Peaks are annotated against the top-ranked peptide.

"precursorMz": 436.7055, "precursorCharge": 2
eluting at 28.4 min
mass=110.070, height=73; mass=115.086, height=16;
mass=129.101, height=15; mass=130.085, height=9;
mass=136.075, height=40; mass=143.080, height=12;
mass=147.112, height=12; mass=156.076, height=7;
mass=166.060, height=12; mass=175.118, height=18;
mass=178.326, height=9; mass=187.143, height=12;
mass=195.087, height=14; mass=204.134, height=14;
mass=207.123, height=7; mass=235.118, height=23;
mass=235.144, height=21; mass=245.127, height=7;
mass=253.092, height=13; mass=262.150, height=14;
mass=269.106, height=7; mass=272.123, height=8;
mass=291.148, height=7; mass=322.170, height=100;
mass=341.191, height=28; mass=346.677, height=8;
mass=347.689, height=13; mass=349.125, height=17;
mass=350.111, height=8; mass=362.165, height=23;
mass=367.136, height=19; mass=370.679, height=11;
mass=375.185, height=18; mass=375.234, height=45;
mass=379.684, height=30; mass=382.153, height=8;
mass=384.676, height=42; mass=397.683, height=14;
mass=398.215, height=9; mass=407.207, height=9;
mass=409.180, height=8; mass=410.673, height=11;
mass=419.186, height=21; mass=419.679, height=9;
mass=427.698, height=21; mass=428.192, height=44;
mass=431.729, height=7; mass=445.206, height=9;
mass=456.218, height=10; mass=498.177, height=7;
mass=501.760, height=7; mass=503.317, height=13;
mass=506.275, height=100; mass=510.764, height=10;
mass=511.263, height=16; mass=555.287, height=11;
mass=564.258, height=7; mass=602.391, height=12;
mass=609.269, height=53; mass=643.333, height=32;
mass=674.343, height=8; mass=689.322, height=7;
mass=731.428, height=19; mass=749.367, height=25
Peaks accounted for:
175.118  y1
262.150  y2
375.234  y3
506.275  y4
643.333  y5
322.170  y5++
379.684  y6++
367.136  b3
498.177  b4
245.127  y2-NH3
370.679  y6-H2O++
349.125  b3-H2O
350.111  b3-NH3
427.698  precursor-H2O++
428.192  precursor-NH3++
253.092  int(DH)
269.106  int(HM)
110.070  Imm-H
Proposed peptides:
1. NDHMLSR | 99%
Mods: none
Elemental formula: C34H57N13O12S
Calculated monoisotopic mass: 871.3970 Da
Error: -0.7 ppm
Bond coverage: 6 of 6
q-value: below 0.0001
Measured neutral mass: 871.396 Da
Peptide ends: one end was not made by the enzyme
Order not fixed by the main ion series: none

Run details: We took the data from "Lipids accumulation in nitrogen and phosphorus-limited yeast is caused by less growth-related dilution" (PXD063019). The study covers Yarrowia lipolytica and Rhodotorula toruloides. Conditions of this sample: strain: IFO0880; material: cells; method: label-free data-dependent acquisition, Orbitrap Fusion Lumos. The digest was prepared with trypsin. Precursors were fragmented using HCD.